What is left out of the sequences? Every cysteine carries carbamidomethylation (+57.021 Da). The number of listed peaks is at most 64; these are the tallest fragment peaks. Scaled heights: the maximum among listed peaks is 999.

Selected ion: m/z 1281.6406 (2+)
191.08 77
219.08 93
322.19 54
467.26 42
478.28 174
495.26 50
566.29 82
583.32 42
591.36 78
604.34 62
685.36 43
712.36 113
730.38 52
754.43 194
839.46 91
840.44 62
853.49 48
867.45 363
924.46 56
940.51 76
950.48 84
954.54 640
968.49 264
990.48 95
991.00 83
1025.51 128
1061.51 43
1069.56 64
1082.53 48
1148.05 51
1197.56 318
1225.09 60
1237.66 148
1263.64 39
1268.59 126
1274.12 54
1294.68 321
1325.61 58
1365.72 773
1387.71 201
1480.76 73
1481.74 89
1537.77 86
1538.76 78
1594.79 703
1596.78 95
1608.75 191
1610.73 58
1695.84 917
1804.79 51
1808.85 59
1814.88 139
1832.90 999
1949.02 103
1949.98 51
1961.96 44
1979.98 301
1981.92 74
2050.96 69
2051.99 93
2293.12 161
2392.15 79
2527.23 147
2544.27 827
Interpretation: IGVGNAAFHTGGDAGPADTVYLGVFR
How sure: 0.99
Lower-ranked matches: none
PTMs: none | Chemical formula: C115H172N32O35 | Calculated mass: 2561.2663 Da | Share of listed intensity explained: 76% | Cleavages seen: 21 of 25 | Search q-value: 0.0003 | Species: Streptomyces rimosus | Measured neutral mass: 2561.267 Da | Order not fixed by the main ion series: G4-N5, P16-A17, G23-V24, F25-R26
Matched peaks: 322.19 (y2), 478.28 (y4), 591.36 (y5), 754.43 (y6), 853.49 (y7), 954.54 (y8), 1069.56 (y9), 1237.66 (y11), 1294.68 (y12), 1365.72 (y13), 1480.76 (y14), 1537.77 (y15), 1594.79 (y16), 1695.84 (y17), 1832.90 (y18), 1979.98 (y19), 990.48 (y19^2), 2050.96 (y20), 1061.51 (y21^2), 2293.12 (y23), 2392.15 (y24), 1225.09 (y25^2), 583.32 (b7), 730.38 (b8), 867.45 (b9), 968.49 (b10), 1025.51 (b11), 1082.53 (b12), 1197.56 (b13), 1268.59 (b14), 1325.61 (b15), 1608.75 (b18), 1808.85 (b20), 1814.88 (y18-H2O), 1961.96 (y19-H2O), 495.26 (b6-NH3), 566.29 (b7-NH3), 712.36 (b8-H2O), 950.48 (b10-H2O), 839.46 (a9)

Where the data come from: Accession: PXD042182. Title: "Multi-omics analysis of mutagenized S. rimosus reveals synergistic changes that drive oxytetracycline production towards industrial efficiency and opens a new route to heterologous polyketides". Source organism: Streptomyces rimosus subsp. rimosus. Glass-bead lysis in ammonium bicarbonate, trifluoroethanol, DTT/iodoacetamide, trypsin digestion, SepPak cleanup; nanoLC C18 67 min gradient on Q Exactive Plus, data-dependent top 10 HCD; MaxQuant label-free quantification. The sample: material: cells. Digestion of the proteins employed trypsin. Note that fragments of known charge are reported as if singly charged.